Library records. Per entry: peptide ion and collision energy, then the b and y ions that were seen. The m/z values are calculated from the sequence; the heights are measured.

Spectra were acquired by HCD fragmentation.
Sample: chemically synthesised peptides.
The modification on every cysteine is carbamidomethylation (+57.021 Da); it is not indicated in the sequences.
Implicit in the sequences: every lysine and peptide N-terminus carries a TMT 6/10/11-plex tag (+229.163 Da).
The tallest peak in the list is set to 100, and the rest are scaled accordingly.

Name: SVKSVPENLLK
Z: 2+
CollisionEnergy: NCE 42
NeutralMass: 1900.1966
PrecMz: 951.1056
productMz: [317.202,376.276,416.271,480.318,489.360,593.366,602.444,650.387,716.487,773.529,860.561,942.582,959.629,1041.651,1185.724,1299.767]
h: [56,100,32,23,47,23,15,30,14,79,90,65,48,6,8,16]
assignment: ["b1","y1","b2","b5++","y2","b7++","y3","b8++","y4","b3","b4","y6","b5","y7","b7","b8"]

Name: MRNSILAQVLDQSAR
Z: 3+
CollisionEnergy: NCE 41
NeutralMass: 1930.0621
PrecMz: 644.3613
productMz: [175.119,246.156,259.160,333.188,359.697,361.211,416.239,461.247,472.781,508.300,517.312,572.329,576.274,621.863,631.355,678.405,689.358,718.387,735.919,788.426,799.948,831.471,944.555,987.522,1015.592,1100.606,1143.651,1213.690]
h: [49,7,12,10,39,5,27,100,38,36,14,76,33,14,2,3,45,9,13,28,2,13,8,22,13,8,6,1]
assignment: ["y1","y2","b2++","y3","b4++","b1","b5++","y4","b6++","b7++","b2","b8++","y5","b9++","b3","b10++","y6","b4","b11++","y7","b12++","b5","b6","y9","b7","y10","b8","y11"]

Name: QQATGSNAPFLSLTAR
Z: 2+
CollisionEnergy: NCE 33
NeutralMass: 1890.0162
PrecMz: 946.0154
productMz: [175.119,246.156,347.204,358.229,460.288,486.287,547.320,557.324,617.333,658.372,660.404,715.394,802.426,807.472,904.525,916.469,975.562,987.506,1084.558,1089.605,1176.637,1231.627,1233.659,1334.706,1344.711,1405.743,1431.743,1533.802,1645.875,1716.912]
h: [44,9,11,100,9,62,17,41,1,26,7,9,9,2,25,23,11,42,1,6,4,4,13,12,3,10,2,8,1,2]
assignment: ["y1","y2","y3","b1","y4","b2","y5","b3","y12++","b4","y6","b5","b6","y7","y8","b7","y9","b8","b9","y10","y11","b10","y12","y13","b11","y14","b12","y15","b14","b15"]

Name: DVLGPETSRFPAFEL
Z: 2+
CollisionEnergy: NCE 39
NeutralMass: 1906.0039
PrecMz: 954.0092
productMz: [132.102,345.197,408.213,444.266,557.350,576.303,592.827,614.371,666.361,711.424,714.888,723.371,750.406,823.941,840.466,879.472,888.462,941.514,966.504,1028.546,1067.552,1293.647,1350.669,1463.753,1562.821]
h: [1,100,2,55,32,7,16,26,2,1,3,4,3,4,14,2,6,4,4,3,7,9,22,11,10]
assignment: ["y1","b1","y3","b2","b3","y5","b9++","b4","b10++","b5","b11++","y6","b12++","b13++","b6","y7","b14++","b7","y8","b8","y9","y11","y12","y13","y14"]

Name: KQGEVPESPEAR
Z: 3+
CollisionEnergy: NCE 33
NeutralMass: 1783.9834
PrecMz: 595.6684
productMz: [175.119,246.156,294.218,358.247,386.758,393.193,451.279,500.813,559.283,613.861,657.377,770.425,785.379,1000.619]
h: [24,100,6,12,6,12,76,59,24,29,18,24,24,6]
assignment: ["y1","y2","b1++","b2++","b3++","y7++","b4++","b5++","y5","b7++","b8++","b10++","y7","b5"]

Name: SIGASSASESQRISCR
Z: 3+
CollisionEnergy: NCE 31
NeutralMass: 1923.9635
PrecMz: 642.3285
productMz: [175.119,317.202,335.150,422.182,430.286,453.732,487.308,518.254,535.266,558.345,561.770,645.377,684.320,695.860,719.839,732.409,748.350,752.402,795.918,803.446,804.892,875.933,1019.521]
h: [67,28,10,26,21,100,13,8,32,23,4,24,17,30,11,34,64,22,46,40,60,71,51]
assignment: ["y1","b1","y2","y3","b2","y7++","b3","y8++","y4","b4","y9++","b5","y12++","b12++","y13++","b6","y14++","b13++","b14++","b7","y15++","b15++","b9"]